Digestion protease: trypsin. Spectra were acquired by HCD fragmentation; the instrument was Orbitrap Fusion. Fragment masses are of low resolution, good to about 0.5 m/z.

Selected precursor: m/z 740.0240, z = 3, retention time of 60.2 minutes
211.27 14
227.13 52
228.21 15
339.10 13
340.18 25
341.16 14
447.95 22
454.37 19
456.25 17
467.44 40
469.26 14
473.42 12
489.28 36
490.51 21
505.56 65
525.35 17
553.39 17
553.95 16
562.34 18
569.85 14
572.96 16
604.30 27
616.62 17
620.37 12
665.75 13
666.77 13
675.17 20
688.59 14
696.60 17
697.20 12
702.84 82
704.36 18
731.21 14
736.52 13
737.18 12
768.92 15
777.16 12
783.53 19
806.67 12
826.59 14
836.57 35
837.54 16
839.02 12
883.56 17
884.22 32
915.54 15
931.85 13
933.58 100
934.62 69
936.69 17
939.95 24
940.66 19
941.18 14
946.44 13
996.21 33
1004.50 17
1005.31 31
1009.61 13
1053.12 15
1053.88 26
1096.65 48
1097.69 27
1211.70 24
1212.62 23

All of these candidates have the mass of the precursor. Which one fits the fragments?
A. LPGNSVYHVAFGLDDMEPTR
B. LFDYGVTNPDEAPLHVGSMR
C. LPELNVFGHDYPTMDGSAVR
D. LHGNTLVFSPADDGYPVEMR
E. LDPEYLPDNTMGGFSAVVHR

Choice C, LPELNVFGHDYPTMDGSAVR. Matching the b and y ions to the spectrum gives 5 for A, 3 for B, 18 for C, 2 for D and 2 for E.

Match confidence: 99%
Fragment annotation:
211.27 b2
340.18 b3
467.44 y9 2+
489.28 y5
604.30 y6
675.17 y12 2+
777.16 y14 2+
826.59 y15 2+
836.57 y8
837.54 y8 isotope
883.56 y16 2+
915.54 y9-H2O
933.58 y9
934.62 y9 isotope
939.95 y17 2+
1004.50 y18 2+
1053.12 y19 2+
1096.65 y10
1097.69 y10 isotope
1211.70 y11
1212.62 y11 isotope